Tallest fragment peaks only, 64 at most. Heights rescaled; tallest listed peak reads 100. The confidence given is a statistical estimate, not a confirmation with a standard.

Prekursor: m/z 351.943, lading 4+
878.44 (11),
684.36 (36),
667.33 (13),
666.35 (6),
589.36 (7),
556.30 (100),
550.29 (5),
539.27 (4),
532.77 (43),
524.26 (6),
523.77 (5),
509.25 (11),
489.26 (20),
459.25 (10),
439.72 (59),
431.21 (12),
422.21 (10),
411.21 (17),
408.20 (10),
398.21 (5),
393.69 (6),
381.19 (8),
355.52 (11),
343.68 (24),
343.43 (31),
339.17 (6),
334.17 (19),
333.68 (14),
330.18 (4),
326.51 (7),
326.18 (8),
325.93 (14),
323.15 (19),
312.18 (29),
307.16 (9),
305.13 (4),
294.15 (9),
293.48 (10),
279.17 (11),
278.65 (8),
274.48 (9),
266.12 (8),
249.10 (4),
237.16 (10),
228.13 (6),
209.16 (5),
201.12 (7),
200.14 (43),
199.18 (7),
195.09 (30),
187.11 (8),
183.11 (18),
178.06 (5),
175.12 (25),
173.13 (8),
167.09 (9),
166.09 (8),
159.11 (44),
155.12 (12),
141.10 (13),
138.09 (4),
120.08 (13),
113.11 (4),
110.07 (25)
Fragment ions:
175.12,y1 +R
312.18,y2 +H
459.25,y3 +F
556.30,y4 +P
278.65,y4++
684.36,y5 +Q
411.21,y6++ +H
274.48,y6+++
878.44,y7 +G
439.72,y7++
293.48,y7+++
489.26,y8++ +V
326.51,y8+++
532.77,y9++ +S
355.52,y9+++
228.13,b2 +NL
539.27,y4-NH3
667.33,y5-NH3
334.17,y5-NH3++
431.21,y7-NH3++
523.77,y9-H2O++
524.26,y9-NH3++
200.14,a2
159.11,internal SV-CO
167.09,internal GH-CO
173.13,internal LS-CO
183.11,internal LS-H2O
187.11,internal SV
195.09,internal GH
201.12,internal LS
266.12,internal HQ
294.15,internal VGH
323.15,internal GHQ
381.19,internal SVGH
110.07,imm. H
120.08,imm. F
Likeliest peptide: NLLSVGHQPFHR
Reliability: very high, 99%
Modifications: none; Elemental formula: C63H97N21O16; Share of listed intensity explained: 73%; Bond coverage: 10 of 11; Source protein: Zinc finger protein 223 (ZNF223, Q9UK11); Location: 43-54; Taxon: Homo sapiens; Precursor neutral mass: 1403.743 Da; Order taken from the database: N1-L2

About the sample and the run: Species: Homo sapiens. Peptides were generated by digestion with trypsin. Fragment ions were generated by HCD.